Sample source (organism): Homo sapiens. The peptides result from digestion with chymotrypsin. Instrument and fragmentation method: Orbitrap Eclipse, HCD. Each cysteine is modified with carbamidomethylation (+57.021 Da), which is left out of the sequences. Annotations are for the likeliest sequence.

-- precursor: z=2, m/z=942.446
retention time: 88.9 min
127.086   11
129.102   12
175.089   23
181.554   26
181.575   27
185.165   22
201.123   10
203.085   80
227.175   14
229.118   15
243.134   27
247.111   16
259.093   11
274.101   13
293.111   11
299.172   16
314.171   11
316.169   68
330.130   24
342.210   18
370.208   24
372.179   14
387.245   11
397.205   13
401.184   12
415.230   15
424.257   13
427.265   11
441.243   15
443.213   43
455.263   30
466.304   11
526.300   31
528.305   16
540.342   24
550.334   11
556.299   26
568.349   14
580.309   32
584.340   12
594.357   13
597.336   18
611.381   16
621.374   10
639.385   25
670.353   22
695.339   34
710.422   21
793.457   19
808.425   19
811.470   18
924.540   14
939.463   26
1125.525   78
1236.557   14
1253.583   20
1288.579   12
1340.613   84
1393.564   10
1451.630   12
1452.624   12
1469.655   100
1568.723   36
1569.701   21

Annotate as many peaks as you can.
580.31 y4, 695.34 y5, 808.43 y6, 939.46 y7, 1125.53 y9, 1253.58 y10, 1340.61 y11, 1469.66 y12, 1568.72 y13, 203.09 b2, 316.17 b3, 293.11 y2-H2O, 1236.56 y10-NH3, 1451.63 y12-H2O, 1452.62 y12-NH3, 175.09 a2, 201.12 int(VE-CO), 229.12 int(VE), 243.13 int(IE)

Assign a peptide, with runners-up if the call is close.
AMLVESQGEMIDRIEY
Chance of being right: 99%

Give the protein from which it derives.
Syntaxin-1A (STX1A, Q16623), residues 220 to 235 (other genes whose proteins hold it: 1).

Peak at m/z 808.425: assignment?
Ion: y6. m/z: 808.425. Corresponds to the last 6 residues (IDRIEY), charge 1+.

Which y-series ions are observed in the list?
y4, y5, y6, y7, y9, y10, y11, y12 and y13.

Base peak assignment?
The peak at m/z 1469.655 is the ion y12, which here means the last 12 residues (ESQGEMIDRIEY), charge 1+.